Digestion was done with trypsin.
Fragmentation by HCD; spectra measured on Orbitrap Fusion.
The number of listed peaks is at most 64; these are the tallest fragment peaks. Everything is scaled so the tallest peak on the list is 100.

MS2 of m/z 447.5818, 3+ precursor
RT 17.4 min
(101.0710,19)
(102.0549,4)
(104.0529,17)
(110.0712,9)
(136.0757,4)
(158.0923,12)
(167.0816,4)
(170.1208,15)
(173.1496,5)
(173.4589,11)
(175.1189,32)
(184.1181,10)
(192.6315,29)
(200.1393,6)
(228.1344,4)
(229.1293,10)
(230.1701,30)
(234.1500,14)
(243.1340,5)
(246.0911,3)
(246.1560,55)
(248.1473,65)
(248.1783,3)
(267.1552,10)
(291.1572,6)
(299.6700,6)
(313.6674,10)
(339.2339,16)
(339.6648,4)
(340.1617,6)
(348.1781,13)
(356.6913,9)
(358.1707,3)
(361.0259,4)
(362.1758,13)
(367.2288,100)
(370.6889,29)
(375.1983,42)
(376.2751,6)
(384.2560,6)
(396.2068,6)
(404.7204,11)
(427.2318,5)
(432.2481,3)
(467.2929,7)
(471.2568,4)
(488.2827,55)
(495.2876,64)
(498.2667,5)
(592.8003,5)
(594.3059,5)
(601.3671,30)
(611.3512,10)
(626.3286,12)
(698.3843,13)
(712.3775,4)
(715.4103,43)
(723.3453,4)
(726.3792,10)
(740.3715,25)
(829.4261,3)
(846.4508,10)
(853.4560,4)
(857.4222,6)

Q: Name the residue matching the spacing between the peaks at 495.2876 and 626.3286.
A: The difference is 131.0410, which corresponds to methionine (M), residue mass 131.0405.

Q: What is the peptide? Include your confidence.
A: (tmt)-HQMNLLEAR [99%]

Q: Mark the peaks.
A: 101.0710 = Imm-Q | 102.0549 = Imm-E | 104.0529 = Imm-M | 110.0712 = Imm-H | 158.0923 = y1-NH3+ | 175.1189 = y1+ | 184.1181 = b1++ | 200.1393 = NL-CO internal | 228.1344 = NL internal | 229.1293 = y2-NH3+ | 230.1701 = whole tag | 243.1340 = LE internal | 246.0911 = MN internal | 246.1560 = y2+ | 248.1473 = b2++ | 313.6674 = b3++ | 339.2339 = a1+ | 358.1707 = y3-NH3+ | 362.1758 = b4-NH3++ | 367.2288 = b1+ | 370.6889 = b4++ | 375.1983 = y3+ | 427.2318 = b5++ | 467.2929 = a2+ | 471.2568 = y4-NH3+ | 488.2827 = y4+ | 495.2876 = b2+ | 601.3671 = y5+ | 626.3286 = b3+ | 698.3843 = y6-NH3+ | 712.3775 = a4+ | 715.4103 = y6+ | 723.3453 = b4-NH3+ | 740.3715 = b4+ | 829.4261 = y7-NH3+ | 846.4508 = y7+ | 853.4560 = b5+

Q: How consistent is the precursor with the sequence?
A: Theory gives m/z 447.5817; the error is then +0.2 ppm.

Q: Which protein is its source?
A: Adenylate kinase 9 (AK9, Q5TCS8), residues 1505 to 1513.

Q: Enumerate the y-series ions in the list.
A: y1, y2, y3, y4, y5, y6 and y7.

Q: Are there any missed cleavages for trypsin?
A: No missed sites.